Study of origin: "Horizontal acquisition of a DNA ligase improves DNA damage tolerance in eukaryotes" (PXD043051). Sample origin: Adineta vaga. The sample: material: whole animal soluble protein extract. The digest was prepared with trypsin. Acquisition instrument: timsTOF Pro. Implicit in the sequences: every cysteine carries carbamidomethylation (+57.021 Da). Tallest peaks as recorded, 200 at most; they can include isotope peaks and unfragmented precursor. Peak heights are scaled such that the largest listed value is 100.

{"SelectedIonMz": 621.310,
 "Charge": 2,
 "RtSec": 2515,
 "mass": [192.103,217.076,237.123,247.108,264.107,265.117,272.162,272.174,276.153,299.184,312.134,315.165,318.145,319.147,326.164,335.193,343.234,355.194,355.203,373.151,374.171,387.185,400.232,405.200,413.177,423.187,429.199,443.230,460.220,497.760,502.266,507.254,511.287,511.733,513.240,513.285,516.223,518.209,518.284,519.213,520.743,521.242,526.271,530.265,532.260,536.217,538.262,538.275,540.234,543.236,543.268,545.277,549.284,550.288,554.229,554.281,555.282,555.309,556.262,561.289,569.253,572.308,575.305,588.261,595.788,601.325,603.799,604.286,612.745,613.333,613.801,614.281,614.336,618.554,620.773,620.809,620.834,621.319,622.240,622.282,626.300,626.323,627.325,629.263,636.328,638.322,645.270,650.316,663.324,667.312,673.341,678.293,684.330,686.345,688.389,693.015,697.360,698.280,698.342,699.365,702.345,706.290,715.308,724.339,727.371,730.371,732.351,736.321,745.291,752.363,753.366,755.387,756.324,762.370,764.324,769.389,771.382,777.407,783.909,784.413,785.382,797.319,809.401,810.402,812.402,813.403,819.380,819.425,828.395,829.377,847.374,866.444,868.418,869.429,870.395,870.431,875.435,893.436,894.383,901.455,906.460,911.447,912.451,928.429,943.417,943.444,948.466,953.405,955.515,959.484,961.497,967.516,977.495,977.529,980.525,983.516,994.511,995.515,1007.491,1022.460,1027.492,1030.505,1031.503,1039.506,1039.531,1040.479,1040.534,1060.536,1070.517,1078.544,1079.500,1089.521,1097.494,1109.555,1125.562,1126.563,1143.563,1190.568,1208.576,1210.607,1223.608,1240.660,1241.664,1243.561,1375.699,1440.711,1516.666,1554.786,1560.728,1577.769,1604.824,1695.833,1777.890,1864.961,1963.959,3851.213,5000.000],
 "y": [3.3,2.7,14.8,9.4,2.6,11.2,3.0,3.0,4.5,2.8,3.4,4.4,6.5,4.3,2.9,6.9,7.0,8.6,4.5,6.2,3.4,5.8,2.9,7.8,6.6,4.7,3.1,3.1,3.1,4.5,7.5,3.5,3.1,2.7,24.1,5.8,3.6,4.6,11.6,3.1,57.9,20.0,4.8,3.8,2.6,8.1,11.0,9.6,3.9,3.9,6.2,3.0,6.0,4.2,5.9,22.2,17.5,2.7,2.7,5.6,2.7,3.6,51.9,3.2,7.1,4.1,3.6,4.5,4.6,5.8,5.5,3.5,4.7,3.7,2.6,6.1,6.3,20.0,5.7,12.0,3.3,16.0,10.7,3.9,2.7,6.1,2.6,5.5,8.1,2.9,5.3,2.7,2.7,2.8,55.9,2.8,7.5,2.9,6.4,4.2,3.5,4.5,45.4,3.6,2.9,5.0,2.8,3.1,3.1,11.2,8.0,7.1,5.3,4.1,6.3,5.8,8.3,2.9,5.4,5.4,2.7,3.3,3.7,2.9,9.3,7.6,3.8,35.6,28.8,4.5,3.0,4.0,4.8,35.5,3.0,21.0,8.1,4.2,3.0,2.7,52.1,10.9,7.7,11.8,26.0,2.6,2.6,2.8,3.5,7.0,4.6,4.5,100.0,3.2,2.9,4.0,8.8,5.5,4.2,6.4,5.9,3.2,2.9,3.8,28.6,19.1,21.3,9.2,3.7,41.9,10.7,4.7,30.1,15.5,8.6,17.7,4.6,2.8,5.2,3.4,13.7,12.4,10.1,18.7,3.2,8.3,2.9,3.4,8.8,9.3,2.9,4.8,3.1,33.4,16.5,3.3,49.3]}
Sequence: YTASMIGLEEK
Conf.: 99%
Molecular formula: C54H88N12O19S
Theoretical neutral mass: 1240.6009 Da
Backbone bonds with an ion: 9 of 10
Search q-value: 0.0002
Measured neutral mass: 1240.605 Da
Fragment ions: y2 (276.153) | y3 (405.200) | y4 (518.284) | y5 (575.305) | y6 (688.389) | y7 (819.425) | y8 (906.460) | y9 (977.495) | y10 (1078.544) | b2 (265.117) | b4 (423.187) | b5 (554.229) | b6 (667.312) | b7 (724.339) | y3-H2O (387.185) | y9-H2O (959.484) | y10-H2O (1060.536) | b2-H2O (247.108) | b3-H2O (318.145) | b5-H2O (536.217) | b9-H2O (948.466) | a2 (237.123) | int. GLEE (429.199)